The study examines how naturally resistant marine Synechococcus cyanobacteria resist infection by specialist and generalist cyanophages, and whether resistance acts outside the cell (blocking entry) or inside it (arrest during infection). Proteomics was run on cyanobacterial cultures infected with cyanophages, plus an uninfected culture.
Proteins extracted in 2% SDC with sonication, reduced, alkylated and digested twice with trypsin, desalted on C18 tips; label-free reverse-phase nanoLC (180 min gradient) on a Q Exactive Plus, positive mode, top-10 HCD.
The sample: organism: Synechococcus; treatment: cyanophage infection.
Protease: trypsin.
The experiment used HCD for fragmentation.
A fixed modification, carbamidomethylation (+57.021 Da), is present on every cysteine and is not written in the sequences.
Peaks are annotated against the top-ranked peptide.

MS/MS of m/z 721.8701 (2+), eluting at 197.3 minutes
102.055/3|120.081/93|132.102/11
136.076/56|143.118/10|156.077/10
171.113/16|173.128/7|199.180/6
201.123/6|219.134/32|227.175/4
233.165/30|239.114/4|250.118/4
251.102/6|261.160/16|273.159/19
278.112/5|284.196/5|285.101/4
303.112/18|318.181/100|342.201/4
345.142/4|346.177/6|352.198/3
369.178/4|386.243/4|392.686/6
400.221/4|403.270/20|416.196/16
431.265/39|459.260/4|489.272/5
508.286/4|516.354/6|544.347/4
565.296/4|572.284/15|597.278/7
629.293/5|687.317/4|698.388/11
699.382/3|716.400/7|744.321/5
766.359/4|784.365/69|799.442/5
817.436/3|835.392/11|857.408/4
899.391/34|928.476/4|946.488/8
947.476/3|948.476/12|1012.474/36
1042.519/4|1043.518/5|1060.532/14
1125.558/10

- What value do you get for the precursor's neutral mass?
  Neutral mass = 2 × (m/z − 1.00728) = 1441.726 Da.

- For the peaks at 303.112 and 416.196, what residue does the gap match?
  A residue mass of 113.084, that of leucine or isoleucine (L/I), matches the observed gap of 113.084.

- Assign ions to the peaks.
  y(1)	156.077
y(2)	303.112
y(3)	416.196
y(5)	572.284
y(6)	687.317
y(7)	784.365
y(7)(2+)	392.686
y(8)	899.391
y(9)	1012.474
y(10)	1125.558
b(2)	171.113
b(3)	318.181
b(4)	431.265
b(5)	544.347
b(9)	928.476
y(2)-CH4SO	239.114
y(2)-H2O	285.101
y(3)-CH4SO	352.198
y(5)-CH4SO	508.286
y(7)-H2O	766.359
y(8)-CH4SO	835.392
y(9)-CH4SO	948.476
a(2)	143.118
a(4)	403.270
a(5)	516.354
II-CO internal	199.180
II internal	227.175
LF-CO internal	233.165
LF internal	261.160
IID internal	342.201
PDGV internal	369.178
FIID internal	489.272
PDGVIM[Oxidation] internal	629.293
F immonium	120.081

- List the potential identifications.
  GLFIIDPDGVIM[Oxidation]H
Reliability: very strong

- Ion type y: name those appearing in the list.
  y1, y2, y3, y5, y6, y7, y8, y9 and y10.